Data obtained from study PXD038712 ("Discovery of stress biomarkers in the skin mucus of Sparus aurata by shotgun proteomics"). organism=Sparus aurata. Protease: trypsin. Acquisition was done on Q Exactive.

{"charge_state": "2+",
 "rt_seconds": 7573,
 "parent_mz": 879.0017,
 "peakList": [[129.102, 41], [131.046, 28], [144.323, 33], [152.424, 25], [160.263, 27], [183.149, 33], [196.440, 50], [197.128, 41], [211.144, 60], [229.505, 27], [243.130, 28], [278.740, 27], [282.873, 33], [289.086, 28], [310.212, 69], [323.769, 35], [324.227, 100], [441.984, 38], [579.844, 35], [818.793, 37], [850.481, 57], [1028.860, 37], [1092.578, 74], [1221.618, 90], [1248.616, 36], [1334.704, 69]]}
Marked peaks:
* 197.128 = b2
* 310.212 = b3
* 324.227 = int PLL
* 850.481 = y8
* 1092.578 = y10
* 1221.618 = y11
* 1334.704 = y12
Matches:
  VPLLLENQGVVGYLSR (90%)
PTMs: none; Precursor error: +0.3 ppm; Cleavages seen: 6 of 15; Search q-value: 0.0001; Protein match: CTP synthase (CTPS1, A0A671W1K0); Organism: Sparus aurata; Order taken from the database: V1-P2, N7-Q8, G9-R16